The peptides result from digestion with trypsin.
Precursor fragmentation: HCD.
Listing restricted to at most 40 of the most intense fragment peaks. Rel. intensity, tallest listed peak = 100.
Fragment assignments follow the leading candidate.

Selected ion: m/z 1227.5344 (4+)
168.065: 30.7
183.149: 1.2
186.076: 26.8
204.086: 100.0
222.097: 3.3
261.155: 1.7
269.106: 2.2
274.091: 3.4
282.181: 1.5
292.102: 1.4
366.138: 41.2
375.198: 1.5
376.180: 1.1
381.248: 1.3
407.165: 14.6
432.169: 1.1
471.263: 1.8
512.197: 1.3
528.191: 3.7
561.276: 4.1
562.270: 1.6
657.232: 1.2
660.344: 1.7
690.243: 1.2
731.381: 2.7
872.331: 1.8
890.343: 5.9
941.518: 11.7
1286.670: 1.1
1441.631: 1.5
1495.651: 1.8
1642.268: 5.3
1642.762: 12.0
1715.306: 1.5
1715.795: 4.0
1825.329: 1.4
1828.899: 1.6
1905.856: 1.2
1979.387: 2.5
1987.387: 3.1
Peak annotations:
ion	m/z
HexNAc oxonium	204.086
HexHexNAc oxonium	366.138
HexNAc-2H2O oxonium	168.065
HexNAc-H2O oxonium	186.076
Y1(2+) iso1	1642.762
y9	941.518
b7	890.343
Y1(2+)	1642.268
y5	561.276
Hex2HexNAc oxonium	528.191
y7	731.381
b2	269.106
b7-H2O	872.331
y9(2+)	471.263
y3	261.155
y6	660.344
int(PIA)	282.181
y4	375.198
int(VPIA)	381.248
Y4(2+)	1905.856
b3	432.169
Possible sequences:
1. MHYDQSQPPYYNVTAMNVPIAVWNGGK plus an N-glycan near 1826 Da; its composition is open, taking the precursor as the M+1 isotope peak (90%)